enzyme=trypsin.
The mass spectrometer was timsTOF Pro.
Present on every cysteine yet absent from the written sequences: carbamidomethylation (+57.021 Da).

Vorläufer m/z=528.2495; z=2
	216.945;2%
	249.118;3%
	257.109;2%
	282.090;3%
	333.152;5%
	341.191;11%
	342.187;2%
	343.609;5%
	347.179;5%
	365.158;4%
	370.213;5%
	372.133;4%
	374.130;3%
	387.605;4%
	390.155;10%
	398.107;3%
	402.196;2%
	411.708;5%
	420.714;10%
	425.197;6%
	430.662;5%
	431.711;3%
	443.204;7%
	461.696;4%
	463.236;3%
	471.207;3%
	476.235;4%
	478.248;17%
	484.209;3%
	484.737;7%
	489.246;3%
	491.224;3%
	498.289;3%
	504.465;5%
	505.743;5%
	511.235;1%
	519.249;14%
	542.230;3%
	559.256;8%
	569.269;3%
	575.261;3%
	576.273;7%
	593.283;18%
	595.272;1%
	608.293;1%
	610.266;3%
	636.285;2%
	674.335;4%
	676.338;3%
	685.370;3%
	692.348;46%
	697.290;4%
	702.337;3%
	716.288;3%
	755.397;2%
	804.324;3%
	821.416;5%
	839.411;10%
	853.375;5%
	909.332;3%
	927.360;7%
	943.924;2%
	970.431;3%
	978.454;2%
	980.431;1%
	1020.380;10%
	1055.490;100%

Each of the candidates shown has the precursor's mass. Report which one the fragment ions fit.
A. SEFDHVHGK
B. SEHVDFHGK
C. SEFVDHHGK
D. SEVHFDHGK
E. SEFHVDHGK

Option C, SEFVDHHGK.

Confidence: 99%
Fragment ions: 341.191 -> y3, 478.248 -> y4, 484.737 -> y8²⁺, 519.249 -> precursor-H2O²⁺, 575.261 -> y5-H2O, 593.283 -> y5, 674.335 -> y6-H2O, 692.348 -> y6, 697.290 -> b6-H2O, 821.416 -> y7-H2O, 839.411 -> y7, 1055.490 -> precursor